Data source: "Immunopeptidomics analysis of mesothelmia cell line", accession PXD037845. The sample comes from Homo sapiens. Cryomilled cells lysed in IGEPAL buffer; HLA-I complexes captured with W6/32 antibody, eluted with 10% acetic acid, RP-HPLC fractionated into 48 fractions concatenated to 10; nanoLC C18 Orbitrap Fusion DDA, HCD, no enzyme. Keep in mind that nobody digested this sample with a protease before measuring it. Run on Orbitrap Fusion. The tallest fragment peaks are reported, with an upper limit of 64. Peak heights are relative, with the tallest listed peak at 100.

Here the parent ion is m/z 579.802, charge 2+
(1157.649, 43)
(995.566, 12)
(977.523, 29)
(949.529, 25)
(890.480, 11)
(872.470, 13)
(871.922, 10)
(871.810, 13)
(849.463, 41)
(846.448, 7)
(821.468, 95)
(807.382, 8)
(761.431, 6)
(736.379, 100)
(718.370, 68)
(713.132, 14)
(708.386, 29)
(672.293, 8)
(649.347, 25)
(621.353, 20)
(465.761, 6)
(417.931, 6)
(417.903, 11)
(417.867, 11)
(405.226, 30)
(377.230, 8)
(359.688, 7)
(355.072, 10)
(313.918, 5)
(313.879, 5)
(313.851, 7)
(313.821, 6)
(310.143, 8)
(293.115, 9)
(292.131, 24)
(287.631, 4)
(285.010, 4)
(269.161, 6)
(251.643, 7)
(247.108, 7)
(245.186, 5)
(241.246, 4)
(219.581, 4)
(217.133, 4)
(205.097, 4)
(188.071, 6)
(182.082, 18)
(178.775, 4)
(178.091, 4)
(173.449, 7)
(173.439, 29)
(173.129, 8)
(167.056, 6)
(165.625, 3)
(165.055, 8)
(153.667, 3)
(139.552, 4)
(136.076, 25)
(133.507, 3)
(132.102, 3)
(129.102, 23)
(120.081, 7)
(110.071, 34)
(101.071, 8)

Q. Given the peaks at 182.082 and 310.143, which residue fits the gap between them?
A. A gap of 128.061 fits glutamine (Q), residue mass 128.059.

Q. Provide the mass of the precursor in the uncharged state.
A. The neutral mass is 1157.589 Da, from (m/z − 1.00728) × 2.

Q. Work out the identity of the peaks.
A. 736.38 b6, 821.47 a7, 718.37 b6-H2O, 849.46 b7, 405.23 b3, 977.52 b8, 708.39 a6, 949.53 a8, 649.35 b5, 136.08 immonium Y, 292.13 y2-H2O, 621.35 a5, 182.08 y1, 293.12 y2-NH3, 377.23 a3, 101.07 immonium Q, 310.14 y2, 251.64 b4^2, 359.69 b6-H2O^2, 120.08 immonium F

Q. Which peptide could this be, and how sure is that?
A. RTFPFSLQY (99%)

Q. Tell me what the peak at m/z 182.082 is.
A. At m/z 182.082: y1, corresponding to the last residue (Y), charge 1+.

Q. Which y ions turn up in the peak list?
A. y1 and y2.

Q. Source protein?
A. Suppressor of cytokine signaling 5 (SOCS5, O75159), residues 478 to 486.